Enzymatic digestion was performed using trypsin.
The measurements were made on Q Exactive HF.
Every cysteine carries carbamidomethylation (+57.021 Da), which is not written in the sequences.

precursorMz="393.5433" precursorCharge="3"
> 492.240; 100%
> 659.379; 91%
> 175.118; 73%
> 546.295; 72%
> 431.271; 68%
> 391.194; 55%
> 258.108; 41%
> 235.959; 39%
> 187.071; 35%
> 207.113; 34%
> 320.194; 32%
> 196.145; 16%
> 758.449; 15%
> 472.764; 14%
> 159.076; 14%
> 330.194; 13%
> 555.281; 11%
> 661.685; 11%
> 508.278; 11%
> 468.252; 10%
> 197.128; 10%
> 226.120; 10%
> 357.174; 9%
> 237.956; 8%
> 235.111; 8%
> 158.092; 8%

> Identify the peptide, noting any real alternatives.
YADAVIDKQR (0.98)

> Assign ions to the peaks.
  659.379 y5
  175.118 y1
  546.295 y4
  431.271 y3
  258.108 ADA internal
  187.071 AD internal
  207.113 a2
  758.449 y6
  472.764 y8^2+
  159.076 AD-CO internal
  330.194 y5^2+
  508.278 y9^2+
  357.174 ADAV internal
  158.092 y1-NH3

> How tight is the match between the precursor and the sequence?
The deviation from the calculated m/z of 393.5437 is -0.9 ppm.

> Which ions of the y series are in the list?
y1, y3, y4, y5, y6, y8 and y9.

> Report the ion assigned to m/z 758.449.
What appears at m/z 758.449 is y6, namely the last 6 residues (VIDKQR), charge 1+.

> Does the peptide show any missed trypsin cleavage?
It contains 1, located after K8.